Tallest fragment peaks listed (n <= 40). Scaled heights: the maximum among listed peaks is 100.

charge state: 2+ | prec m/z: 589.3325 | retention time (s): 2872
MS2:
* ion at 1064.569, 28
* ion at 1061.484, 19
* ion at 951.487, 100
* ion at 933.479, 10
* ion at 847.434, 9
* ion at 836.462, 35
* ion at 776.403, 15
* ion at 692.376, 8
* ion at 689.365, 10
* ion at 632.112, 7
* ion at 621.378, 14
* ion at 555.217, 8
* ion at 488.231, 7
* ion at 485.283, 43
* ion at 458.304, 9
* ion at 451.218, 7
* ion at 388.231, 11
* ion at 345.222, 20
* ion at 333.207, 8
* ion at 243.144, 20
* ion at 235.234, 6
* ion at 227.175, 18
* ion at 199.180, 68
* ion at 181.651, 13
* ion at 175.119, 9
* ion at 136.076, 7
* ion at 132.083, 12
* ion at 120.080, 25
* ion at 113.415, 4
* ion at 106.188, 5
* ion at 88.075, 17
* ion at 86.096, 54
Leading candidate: ILDSQYIGIR
Est. probability: 0.99
Modified residues: none
Chemical formula: C53H88N14O16
Calculated mass: 1176.6503 Da
Precursor error: +0.1 ppm
Intensity explained: 59%
Cleavages seen: 7 of 9
Stretches of unproven order: S4-Q5, G8-I9
Peak identities:
mz,ion
86.096,imm(L/I)
136.076,imm(Y)
175.119,y1
199.180,a2
227.175,b2
345.222,y3
458.304,y4
621.378,y5
836.462,y7
933.479,y8-H2O
951.487,y8
1064.569,y9

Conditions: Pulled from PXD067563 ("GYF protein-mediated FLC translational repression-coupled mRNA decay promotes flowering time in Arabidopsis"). Source species: Arabidopsis thaliana. Sample details: material: seedlings; time: 1 week old; genotype: wild type; treatment: GFP-Trap pull-down; extract: GFP-Trap immunoprecipitate, on-bead digest. The protein sample was treated with trypsin for digestion. Acquisition: HCD on Orbitrap Eclipse.